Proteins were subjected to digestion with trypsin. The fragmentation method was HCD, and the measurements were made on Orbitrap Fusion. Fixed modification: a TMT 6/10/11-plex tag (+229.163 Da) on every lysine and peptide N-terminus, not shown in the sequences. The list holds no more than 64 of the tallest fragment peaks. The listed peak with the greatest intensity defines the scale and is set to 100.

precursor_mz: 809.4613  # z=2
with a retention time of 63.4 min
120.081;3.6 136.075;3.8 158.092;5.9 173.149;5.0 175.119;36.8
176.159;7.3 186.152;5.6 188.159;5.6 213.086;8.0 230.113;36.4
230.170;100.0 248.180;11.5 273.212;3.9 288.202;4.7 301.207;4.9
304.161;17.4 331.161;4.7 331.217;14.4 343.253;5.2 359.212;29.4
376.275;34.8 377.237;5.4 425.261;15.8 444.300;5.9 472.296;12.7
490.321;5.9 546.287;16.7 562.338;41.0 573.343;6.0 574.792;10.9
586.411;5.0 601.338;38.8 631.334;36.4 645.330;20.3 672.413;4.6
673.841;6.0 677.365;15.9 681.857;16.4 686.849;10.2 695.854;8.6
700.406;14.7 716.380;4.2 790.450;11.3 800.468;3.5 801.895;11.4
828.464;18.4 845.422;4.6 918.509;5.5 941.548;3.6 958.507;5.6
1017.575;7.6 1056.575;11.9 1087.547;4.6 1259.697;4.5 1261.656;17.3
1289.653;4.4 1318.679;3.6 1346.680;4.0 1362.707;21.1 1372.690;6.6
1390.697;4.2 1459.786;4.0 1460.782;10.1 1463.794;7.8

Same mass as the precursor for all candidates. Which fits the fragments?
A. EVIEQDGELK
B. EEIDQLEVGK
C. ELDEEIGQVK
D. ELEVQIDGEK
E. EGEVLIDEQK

Answer: D (ELEVQIDGEK).

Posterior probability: 99%
Ions assigned: y1 (376.275) | y3 (562.338) | y4 (677.365) | y5 (790.450) | y6 (918.509) | y7 (1017.575) | y9 (1259.697) | b1 (359.212) | b2 (472.296) | b3 (601.338) | b4 (700.406) | b5 (828.464) | b6 (941.548) | b7 (1056.575) | a1 (331.217) | a2 (444.300) | a3 (573.343) | a4 (672.413) | a5 (800.468) | cleaved tag (230.170)